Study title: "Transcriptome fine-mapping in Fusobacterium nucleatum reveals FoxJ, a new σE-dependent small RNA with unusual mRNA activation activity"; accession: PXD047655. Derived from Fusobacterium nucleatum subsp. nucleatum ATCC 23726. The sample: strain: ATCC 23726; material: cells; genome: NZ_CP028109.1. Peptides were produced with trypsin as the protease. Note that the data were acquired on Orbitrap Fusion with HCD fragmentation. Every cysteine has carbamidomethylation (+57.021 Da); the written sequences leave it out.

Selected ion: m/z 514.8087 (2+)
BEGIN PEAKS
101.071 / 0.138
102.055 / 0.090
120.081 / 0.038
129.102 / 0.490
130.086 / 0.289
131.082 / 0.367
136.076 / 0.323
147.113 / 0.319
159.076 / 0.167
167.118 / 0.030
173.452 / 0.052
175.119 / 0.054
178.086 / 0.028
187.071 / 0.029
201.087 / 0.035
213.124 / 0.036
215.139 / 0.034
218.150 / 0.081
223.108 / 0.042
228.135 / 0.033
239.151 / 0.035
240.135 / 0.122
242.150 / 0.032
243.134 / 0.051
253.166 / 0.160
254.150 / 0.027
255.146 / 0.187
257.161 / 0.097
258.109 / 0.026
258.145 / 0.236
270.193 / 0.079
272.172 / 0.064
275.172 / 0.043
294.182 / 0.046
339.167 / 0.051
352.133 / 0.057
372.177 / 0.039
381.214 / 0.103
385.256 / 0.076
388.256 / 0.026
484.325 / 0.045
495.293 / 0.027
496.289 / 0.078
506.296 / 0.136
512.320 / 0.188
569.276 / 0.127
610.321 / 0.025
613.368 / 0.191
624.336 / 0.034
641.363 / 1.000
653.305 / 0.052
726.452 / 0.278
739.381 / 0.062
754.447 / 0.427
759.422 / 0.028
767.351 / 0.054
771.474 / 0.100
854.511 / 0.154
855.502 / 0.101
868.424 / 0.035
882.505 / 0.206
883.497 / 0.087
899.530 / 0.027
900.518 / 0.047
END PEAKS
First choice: LRIEELQK
Confidence: secure, 99%
Alternatives: none found
Modifications: none; Monoisotopic mass: 1027.6026 Da; Precursor mass error: +0.2 ppm; Explained intensity: 63%; Bonds covered: 5 of 7; Protein match: Metallo-beta-lactamase domain protein (HMPREF0397_1738, D5REV3); Location: 240-247; Protein's organism: Fusobacterium nucleatum; Residues whose order the peaks leave open: L1-R2, I3-E4
Annotated peaks: 101.071 [imm(Q)]; 102.055 [imm(E)]; 129.102 [y1-H2O]; 130.086 [y1-NH3]; 147.113 [y1]; 215.139 [int IE-CO]; 242.150 [int LQ]; 243.134 [int IE]; 253.166 [b2-NH3]; 257.161 [y2-H2O]; 258.145 [y2-NH3]; 270.193 [b2]; 275.172 [y2]; 372.177 [int IEE]; 388.256 [y3]; 484.325 [a4]; 495.293 [b4-NH3]; 506.296 [precursor-NH3(2+)]; 512.320 [b4]; 613.368 [a5]; 624.336 [b5-NH3]; 641.363 [b5]; 726.452 [a6]; 754.447 [b6]; 759.422 [y6]; 854.511 [a7]; 882.505 [b7]
Likely interfering peptide: SAEGIGMYAK, charge 2, m/z 513.75; its peaks: 159.076 [b2]; 218.150 [y2]; 381.214 [y3]; 569.276 [y5]; 739.381 [y7]; 868.424 [y8]